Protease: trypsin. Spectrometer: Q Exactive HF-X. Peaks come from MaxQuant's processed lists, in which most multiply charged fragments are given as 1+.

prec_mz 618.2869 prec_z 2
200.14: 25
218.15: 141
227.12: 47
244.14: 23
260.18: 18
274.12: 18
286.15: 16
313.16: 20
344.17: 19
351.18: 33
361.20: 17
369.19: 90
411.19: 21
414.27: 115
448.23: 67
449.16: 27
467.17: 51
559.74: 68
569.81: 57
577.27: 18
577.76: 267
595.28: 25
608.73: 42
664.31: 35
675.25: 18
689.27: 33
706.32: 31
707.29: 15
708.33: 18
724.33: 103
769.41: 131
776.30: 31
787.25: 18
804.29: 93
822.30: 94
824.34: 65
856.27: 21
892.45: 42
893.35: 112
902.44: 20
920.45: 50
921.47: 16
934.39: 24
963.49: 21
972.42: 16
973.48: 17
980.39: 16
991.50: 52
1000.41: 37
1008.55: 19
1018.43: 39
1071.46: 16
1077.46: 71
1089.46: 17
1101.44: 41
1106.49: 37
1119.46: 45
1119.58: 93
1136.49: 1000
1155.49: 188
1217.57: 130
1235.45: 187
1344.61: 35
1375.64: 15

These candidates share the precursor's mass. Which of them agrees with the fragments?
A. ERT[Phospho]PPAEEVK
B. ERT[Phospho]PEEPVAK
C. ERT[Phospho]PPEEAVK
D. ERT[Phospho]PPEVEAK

ERT[Phospho]PEEPVAK, option B. For the b and y ions, the match counts are 4 for A, 8 for B, 4 for C and 6 for D.

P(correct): 99%
Peak assignments:
y2: 218.15
y4: 414.27
y7: 769.41
b2: 286.15
b3: 467.17
b6: 822.30
b8: 1018.43
b9: 1089.46
y2-H2O: 200.14
y9-H3PO4: 1008.55
b3-H3PO4: 369.19
b3-H2O: 449.16
b5-H3PO4: 595.28
b5-H2O: 675.25
b6-H3PO4: 724.33
b6-H2O: 804.29
b7-H3PO4++: 411.19
b8-H3PO4: 920.45
b8-H2O: 1000.41
b9-H2O: 1071.46